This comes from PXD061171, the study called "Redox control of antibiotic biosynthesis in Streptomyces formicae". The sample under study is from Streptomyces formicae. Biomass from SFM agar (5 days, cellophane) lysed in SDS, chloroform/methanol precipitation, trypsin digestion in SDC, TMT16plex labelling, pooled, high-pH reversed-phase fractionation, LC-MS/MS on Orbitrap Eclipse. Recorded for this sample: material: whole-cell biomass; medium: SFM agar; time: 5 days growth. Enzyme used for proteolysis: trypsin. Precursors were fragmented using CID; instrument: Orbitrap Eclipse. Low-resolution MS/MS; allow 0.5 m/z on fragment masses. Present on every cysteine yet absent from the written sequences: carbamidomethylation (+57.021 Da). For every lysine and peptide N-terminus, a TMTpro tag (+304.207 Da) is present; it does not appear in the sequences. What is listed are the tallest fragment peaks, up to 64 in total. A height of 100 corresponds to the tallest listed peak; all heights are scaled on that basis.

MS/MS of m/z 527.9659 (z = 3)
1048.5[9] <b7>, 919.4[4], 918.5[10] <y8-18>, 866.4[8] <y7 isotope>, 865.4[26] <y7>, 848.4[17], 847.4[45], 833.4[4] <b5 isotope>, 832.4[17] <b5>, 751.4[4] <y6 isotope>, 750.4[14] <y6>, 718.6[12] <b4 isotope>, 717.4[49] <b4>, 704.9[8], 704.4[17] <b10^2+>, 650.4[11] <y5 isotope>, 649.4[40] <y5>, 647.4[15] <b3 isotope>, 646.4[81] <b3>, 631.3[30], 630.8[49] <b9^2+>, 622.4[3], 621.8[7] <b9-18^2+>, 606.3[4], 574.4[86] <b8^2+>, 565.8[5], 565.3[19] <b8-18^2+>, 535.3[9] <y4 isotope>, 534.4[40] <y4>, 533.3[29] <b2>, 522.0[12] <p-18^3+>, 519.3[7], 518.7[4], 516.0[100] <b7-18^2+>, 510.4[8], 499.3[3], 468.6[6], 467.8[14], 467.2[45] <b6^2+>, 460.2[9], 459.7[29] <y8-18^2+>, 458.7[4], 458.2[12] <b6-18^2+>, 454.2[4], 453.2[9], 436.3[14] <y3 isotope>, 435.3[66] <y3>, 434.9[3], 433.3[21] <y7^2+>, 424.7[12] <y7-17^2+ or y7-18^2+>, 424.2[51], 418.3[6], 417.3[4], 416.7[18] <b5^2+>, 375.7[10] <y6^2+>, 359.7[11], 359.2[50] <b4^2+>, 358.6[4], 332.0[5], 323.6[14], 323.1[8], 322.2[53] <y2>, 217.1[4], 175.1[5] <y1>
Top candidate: IDLADTDVIFR
Confidence in the match: near certain, 99%
Chemical formula: C65[13C]7H117N15[15N]2O22; Mass error: +1.5 ppm; Matched intensity: 77%; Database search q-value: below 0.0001; Species: Streptomyces formicae